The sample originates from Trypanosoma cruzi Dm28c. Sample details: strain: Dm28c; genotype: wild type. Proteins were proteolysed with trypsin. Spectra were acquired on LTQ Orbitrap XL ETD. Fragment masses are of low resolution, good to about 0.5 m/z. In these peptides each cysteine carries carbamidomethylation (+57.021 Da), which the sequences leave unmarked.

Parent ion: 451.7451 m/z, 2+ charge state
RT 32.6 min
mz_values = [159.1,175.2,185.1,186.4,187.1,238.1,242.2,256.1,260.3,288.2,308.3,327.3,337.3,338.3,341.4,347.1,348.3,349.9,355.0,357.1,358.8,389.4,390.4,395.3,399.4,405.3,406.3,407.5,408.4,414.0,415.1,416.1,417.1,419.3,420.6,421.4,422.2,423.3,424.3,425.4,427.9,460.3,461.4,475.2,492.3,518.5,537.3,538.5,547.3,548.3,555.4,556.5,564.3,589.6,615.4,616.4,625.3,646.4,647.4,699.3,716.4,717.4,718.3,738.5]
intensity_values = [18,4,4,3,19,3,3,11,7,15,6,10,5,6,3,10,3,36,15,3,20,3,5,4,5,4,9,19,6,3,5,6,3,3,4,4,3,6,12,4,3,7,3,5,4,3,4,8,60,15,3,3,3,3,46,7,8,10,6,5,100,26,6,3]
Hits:
* SVTPEELK	0.99
Elemental formula: C39H67N9O15; Monoisotopic mass: 901.4757 Da; Backbone bonds with an ion: 3 of 7; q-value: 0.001; Protein: Mitochondrial processing peptidase alpha subunit (TCDM_06891, V5BB16)
Fragment matches: 159.1: a2, 187.1: b2, 242.2: y2-H2O, 288.2: b3, 349.9: y6-H2O 2+, 358.8: y6 2+, 389.4: y3, 615.4: y5, 616.4: y5 M+1, 625.3: b6-H2O, 716.4: y6, 717.4: y6 M+1, 738.5: b7-H2O